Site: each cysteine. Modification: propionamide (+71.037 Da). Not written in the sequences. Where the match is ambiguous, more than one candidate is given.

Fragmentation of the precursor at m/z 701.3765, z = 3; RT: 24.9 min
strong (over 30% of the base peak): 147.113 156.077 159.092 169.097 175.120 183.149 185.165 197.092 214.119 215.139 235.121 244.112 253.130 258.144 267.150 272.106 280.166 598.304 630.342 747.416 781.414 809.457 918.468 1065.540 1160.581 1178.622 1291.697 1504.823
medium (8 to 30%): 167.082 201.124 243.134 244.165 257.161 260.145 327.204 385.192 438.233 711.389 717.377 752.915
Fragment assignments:
mz,ion
147.113,y1
197.092,b2-NH3
214.119,b2
257.161,y2-H2O
258.144,y2-NH3
327.204,int. IGGV
385.192,int. PCI
438.233,y3
598.304,b5
630.342,y16(3+)
717.377,b13-NH3(2+)
752.915,y13(2+)
781.414,y6
809.457,y14(2+)
918.468,y7
1065.540,y8
1178.622,y9
1291.697,y10
1504.823,y13
Call: VNPCIGGVILFHETLYQK
Reliability: 99%
Other possibilities: none in contention
Theoretical neutral mass: 2101.1030 Da
Error: +2.2 ppm
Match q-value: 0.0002
Neutral mass: 2101.108 Da
Order not shown by the fragments: V1-N2, P3-C4, G6-V8, E13-L15, Y16-Q17

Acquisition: The biological source of the sample is Homo sapiens. The protease used was trypsin. Peptides were fragmented with HCD and the spectra were recorded on Q Exactive.